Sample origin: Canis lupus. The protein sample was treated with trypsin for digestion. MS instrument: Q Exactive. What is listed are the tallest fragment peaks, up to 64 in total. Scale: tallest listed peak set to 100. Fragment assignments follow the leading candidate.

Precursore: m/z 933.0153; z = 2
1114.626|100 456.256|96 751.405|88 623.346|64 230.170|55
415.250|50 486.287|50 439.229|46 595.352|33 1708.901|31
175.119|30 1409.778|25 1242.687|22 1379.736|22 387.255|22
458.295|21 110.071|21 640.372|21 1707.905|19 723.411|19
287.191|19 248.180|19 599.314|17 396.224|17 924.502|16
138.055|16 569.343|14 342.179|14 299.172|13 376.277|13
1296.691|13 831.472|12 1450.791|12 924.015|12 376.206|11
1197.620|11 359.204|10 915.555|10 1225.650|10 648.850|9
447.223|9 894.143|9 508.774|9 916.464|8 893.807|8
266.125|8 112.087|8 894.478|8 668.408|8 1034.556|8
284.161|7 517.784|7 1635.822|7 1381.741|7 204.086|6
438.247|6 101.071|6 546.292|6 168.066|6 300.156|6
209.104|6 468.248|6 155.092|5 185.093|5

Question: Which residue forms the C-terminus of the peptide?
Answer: Residue: arginine (R).

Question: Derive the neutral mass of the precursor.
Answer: That works out to 1864.016 Da: (m/z − 1.00728) × 2.

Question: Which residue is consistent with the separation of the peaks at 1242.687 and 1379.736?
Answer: The spacing of 137.049 matches histidine (H), whose residue mass is 137.059.

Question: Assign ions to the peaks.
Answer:
  175.119 y1
  359.204 y3
  456.256 y4
  569.343 y5
  668.408 y6
  831.472 y7
  1114.626 y10
  1242.687 y11
  1379.736 y12
  1450.791 y13
  287.191 b1
  415.250 b2
  486.287 b3
  623.346 b4
  751.405 b5
  468.248 b7^2+
  1034.556 b8
  517.784 b8^2+
  1197.620 b9
  599.314 b9^2+
  1296.691 b10
  648.850 b10^2+
  1409.778 b11
  342.179 y3-NH3
  438.247 y4-H2O
  439.229 y4-NH3
  1225.650 y11-NH3
  508.774 b8-H2O^2+
  387.255 a2
  458.295 a3
  595.352 a4
  723.411 a5
  924.015 parent-H2O^2+
  924.502 parent-NH3^2+
  185.093 internal-PS
  209.104 internal-AH
  266.125 internal-HQ
  284.161 internal-PSV
  447.223 internal-PSVY
  546.292 internal-PSVYV
  101.071 immonium Q
  110.071 immonium H
  112.087 immonium R-NH3
  230.170 cleaved tag

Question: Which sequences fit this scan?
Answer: [TMT6plex]-GQAHQPSVYVLPPSR (99%)